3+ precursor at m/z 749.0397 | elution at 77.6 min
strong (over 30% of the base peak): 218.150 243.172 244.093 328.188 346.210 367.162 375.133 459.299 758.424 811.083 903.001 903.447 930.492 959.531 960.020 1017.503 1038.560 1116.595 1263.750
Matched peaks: 218.150 = y2+ | 346.210 = y3+ | 459.299 = y4+ | 930.492 = y9+ | 1116.595 = y11+ | 244.093 = b2+ | 375.133 = b3+
Best candidate: ENMVPESATAVVSGDLADLQAK
Estimated probability: 0.90
Elemental formula: C94H157N25O36S; Calculated monoisotopic mass: 2244.0944 Da; Precursor error: +1.3 ppm; Matched intensity: 37%; Cleavages seen: 7 of 21; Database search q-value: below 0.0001; Source protein: Dipeptidase PepV (pepV, A0A0H2ZMN4); Taxon: Streptococcus pneumoniae

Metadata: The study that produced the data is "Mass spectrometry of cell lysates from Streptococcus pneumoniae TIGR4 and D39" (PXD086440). Organisms in this study: Streptococcus pneumoniae TIGR4 and Streptococcus pneumoniae D39. Sample conditions: strain: D39; genotype: wild type; material: cell lysate; extract: size-exclusion fractions 4-5, >10 kDa, SDS-PAGE band. The digesting enzyme was trypsin. Mass spectrometer: Q Exactive HF.